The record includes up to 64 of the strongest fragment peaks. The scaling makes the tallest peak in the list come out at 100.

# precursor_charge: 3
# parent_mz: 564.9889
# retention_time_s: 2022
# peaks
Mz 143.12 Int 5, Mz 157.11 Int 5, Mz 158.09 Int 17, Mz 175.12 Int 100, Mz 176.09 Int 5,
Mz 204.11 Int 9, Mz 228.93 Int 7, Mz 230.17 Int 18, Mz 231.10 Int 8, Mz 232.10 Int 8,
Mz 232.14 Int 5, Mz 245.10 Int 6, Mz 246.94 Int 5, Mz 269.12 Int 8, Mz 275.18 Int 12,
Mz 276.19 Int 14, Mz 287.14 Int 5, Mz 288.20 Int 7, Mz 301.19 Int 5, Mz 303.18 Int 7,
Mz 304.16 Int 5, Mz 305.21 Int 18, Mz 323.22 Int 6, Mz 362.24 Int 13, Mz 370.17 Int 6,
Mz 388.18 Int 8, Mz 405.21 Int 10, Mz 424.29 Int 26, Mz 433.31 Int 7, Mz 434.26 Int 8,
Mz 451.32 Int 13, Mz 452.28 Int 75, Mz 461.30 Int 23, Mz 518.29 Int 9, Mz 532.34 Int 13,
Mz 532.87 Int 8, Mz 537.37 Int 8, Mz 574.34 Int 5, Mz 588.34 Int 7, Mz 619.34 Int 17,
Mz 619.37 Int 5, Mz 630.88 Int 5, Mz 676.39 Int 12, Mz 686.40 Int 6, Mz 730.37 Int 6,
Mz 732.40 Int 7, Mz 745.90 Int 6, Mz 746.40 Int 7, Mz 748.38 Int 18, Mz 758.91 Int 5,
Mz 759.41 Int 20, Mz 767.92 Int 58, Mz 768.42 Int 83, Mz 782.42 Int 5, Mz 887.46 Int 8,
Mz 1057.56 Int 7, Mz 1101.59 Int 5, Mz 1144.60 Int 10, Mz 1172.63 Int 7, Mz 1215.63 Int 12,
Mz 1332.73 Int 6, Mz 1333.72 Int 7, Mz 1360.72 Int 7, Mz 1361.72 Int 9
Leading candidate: (tmtpro)-GVASGLRETITER [high]
Modifications: a TMTpro tag on the N-terminus; Matched intensity: 40%; Bond coverage: 11 of 12; Protein match: Phosphatidylinositol-specific phospholipase C, X domain containing 3 (Plcxd3, D4A1H2); Protein positions: 259-271; Protein's organism: Rattus norvegicus; Order taken from the database: L6-R7
Interpreted peaks:
mz,ion
175.12,y1
461.30,b2
748.38,y6
305.21,intact tag
619.34,y5
158.09,y1-NH3
362.24,b1
532.34,b3
676.39,b5
1215.63,y11-NH3
1144.60,y10-NH3
405.21,y3
518.29,y4
388.18,y3-NH3
887.46,y7-NH3
588.34,b9++
433.31,a2
1057.56,y9-NH3
730.37,y6-H2O
686.40,b11-H2O++
287.14,y2-NH3
157.11,y1-H2O
304.16,y2
619.37,b4

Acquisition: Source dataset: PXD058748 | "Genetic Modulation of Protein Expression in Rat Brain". The sample derives from Rattus norvegicus. Sample details: material: whole brain. The peptides come from proteins digested with trypsin. Fragmentation was carried out by HCD, with Orbitrap Fusion as the instrument.